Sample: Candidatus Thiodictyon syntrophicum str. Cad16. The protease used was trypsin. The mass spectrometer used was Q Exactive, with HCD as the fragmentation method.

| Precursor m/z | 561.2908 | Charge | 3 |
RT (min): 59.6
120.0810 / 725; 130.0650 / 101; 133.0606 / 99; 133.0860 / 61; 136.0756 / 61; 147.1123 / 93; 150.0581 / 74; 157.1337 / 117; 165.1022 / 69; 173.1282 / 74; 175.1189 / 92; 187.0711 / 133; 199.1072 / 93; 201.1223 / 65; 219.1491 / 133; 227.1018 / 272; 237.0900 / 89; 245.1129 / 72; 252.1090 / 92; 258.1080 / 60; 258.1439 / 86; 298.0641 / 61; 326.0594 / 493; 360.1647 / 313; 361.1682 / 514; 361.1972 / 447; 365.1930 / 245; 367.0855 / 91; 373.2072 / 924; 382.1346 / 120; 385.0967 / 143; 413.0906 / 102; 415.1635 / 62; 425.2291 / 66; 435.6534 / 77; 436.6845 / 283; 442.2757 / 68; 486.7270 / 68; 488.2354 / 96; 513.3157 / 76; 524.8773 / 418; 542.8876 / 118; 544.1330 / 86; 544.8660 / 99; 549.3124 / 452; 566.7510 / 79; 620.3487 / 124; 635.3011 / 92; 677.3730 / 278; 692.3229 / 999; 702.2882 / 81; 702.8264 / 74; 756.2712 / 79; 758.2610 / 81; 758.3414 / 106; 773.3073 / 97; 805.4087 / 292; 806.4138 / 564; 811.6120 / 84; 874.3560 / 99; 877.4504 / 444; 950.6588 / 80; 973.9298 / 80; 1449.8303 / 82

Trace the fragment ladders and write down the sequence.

Precursor m/z = 561.2908, charge = 3+, neutral mass = 1680.851 Da.

y ions, from the C-terminus, starting at water plus a proton (19.018):
y1 147.1123: +128.0945 = K
y3 373.2072: +226.0949 = a mass that would fit E + P
y4 488.2354: +115.0282 = D
y5 635.3011: +147.0657 = F
y6 692.3229: +57.0218 = G
y7 805.4087: +113.0858 = L/I
From the final y ion to the full peptide (MH+): 876.45 = a gap, not read here

The b ladder begins at 1.007 (a proton) and is read from the N-terminus:
b2 252.1090: +251.1017 = a mass that would fit H + N
b3 365.1930: +113.0840 = L/I
b5 549.3124: +184.1194 = a mass that would fit A + L/I
b6 620.3487: +71.0363 = A
b7 677.3730: +57.0243 = G
b8 806.4138: +129.0408 = E
b9 877.4504: +71.0366 = A

These steps get as far as (251.1017 Da)L(184.1194 Da)AGEALGFD(226.0949 Da)K, leaving the gaps open. L stands for leucine or isoleucine, which have the same mass.

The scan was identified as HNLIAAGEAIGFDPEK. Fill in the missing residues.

- HN: calculated 251.102, observed 251.1017
- IA: calculated 184.121, observed 184.1194
- PE: calculated 226.095, observed 226.0949
Whole peptide: calculated 1680.847 Da, measured 1680.851.

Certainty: 0.99
Peak identities: 147.11 = y1+, 373.21 = y3+, 488.24 = y4+, 635.30 = y5+, 692.32 = y6+, 805.41 = y7+, 252.11 = b2+, 365.19 = b3+, 549.31 = b5+, 620.35 = b6+, 677.37 = b7+, 806.41 = b8+, 877.45 = b9+, 258.14 = y2-H2O+, 187.07 = int. GE, 199.11 = int. PE-CO, 227.10 = int. PE, 258.11 = int. AGE, 120.08 = imm F